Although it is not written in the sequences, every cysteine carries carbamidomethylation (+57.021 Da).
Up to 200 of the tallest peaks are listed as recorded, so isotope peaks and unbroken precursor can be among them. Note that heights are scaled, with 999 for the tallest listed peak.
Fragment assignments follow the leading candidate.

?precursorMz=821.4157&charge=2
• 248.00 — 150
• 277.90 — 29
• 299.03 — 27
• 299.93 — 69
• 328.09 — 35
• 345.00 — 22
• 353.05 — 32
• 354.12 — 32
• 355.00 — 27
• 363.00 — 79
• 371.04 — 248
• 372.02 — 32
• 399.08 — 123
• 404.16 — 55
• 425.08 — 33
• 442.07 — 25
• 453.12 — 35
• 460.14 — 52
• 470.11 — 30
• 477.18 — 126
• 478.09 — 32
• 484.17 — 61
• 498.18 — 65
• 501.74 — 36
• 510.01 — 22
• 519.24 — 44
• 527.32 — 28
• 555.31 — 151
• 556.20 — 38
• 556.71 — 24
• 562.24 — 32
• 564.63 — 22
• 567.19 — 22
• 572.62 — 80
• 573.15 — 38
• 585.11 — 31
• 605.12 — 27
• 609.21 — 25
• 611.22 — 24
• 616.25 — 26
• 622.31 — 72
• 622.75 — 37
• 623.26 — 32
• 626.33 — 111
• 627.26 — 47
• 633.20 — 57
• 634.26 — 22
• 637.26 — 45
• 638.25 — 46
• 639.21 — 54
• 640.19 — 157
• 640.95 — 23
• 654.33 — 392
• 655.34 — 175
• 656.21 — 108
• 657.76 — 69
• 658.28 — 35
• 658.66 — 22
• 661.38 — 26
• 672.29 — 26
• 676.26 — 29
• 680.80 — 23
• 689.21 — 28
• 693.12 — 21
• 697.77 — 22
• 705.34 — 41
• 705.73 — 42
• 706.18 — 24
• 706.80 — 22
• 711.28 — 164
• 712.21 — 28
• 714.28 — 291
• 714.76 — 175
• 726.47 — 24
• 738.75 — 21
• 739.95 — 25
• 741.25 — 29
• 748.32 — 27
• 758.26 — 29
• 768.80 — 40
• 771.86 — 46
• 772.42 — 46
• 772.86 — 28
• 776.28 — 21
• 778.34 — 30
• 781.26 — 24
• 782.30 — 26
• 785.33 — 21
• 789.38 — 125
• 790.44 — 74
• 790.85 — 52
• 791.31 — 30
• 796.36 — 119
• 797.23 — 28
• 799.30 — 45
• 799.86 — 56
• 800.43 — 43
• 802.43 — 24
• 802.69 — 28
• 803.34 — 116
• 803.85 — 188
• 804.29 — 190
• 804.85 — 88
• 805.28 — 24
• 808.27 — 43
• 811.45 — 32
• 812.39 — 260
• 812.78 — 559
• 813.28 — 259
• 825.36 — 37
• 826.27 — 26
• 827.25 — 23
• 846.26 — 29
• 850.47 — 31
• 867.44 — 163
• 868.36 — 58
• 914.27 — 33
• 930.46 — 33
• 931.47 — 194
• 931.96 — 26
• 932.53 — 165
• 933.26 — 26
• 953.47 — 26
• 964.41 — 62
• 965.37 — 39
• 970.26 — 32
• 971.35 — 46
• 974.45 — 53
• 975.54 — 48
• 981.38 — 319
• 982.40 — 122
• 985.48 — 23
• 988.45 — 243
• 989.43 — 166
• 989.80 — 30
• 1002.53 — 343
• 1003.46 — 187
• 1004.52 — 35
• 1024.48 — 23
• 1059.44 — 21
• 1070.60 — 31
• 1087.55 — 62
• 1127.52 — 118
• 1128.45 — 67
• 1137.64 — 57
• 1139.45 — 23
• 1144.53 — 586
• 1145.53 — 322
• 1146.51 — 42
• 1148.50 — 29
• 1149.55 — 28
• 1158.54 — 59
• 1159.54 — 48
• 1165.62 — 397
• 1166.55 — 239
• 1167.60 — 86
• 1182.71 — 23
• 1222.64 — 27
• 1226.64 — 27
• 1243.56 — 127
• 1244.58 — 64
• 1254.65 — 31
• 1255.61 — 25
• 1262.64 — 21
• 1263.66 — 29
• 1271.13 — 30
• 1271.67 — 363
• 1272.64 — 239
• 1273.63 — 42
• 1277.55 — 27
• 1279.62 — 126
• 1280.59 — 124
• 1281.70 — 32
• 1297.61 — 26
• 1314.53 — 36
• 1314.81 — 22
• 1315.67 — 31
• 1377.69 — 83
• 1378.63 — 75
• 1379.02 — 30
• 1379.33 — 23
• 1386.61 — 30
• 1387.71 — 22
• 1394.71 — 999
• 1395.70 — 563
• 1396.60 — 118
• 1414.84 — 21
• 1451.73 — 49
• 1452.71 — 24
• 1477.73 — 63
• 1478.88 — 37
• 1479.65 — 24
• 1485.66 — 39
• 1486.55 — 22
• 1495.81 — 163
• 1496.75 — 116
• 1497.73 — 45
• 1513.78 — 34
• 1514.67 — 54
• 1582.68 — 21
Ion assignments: 477.18 [y4], 640.19 [y5 +Y], 711.28 [y6 +A], 825.36 [y7 +N], 988.45 [y8 +Y], 1087.55 [y9 +V], 1158.54 [y10 +A], 1271.67 [y11 +L], 1386.61 [y12 +D], 555.31 [b5], 654.33 [b6 +V], 931.47 [b8 +YN], 1002.53 [b9 +A], 1165.62 [b10 +Y], 1279.62 [b11 +N], 1394.71 [b12 +D], 1495.81 [b13 +T], 622.31 [y5-H2O], 1254.65 [y11-NH3], 354.12 [b3-NH3], 985.48 [b9-NH3], 1262.64 [b11-NH3], 1377.69 [b12-NH3], 1477.73 [b13-H2O], 527.32 [a5], 626.33 [a6], 812.78 [parent-H2O^2+], 478.09 [y4 isotope], 556.20 [b5 isotope], 655.34 [b6 isotope], 712.21 [y6 isotope], 989.43 [y8 isotope], 1003.46 [b9 isotope], 1159.54 [y10 isotope], 1166.55 [b10 isotope], 1255.61 [y11-NH3 isotope], 1272.64 [y11 isotope], 1280.59 [b11 isotope], 1378.63 [b12-NH3 isotope], 1387.71 [y12 isotope], 1395.70 [b12 isotope], 1478.88 [b13-H2O isotope], 1496.75 [b13 isotope]
Leading candidate: RVDLAVYNAYNDTK
How sure: 99%
Modified residues: none
Molecular formula: C72H112N20O24
Mass error: +0.6 ppm
Matched intensity: 44%
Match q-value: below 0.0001
Measured neutral mass: 1640.817 Da

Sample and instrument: Taxon: Rhizobium cf. leguminosarum. Experimental condition: material: whole cell lysate; treatment: sulfoquinovose. The digest was prepared with trypsin. Fragmentation was carried out by CID, with LTQ Orbitrap Elite as the instrument. MS2 resolution: low (0.5 m/z tolerance).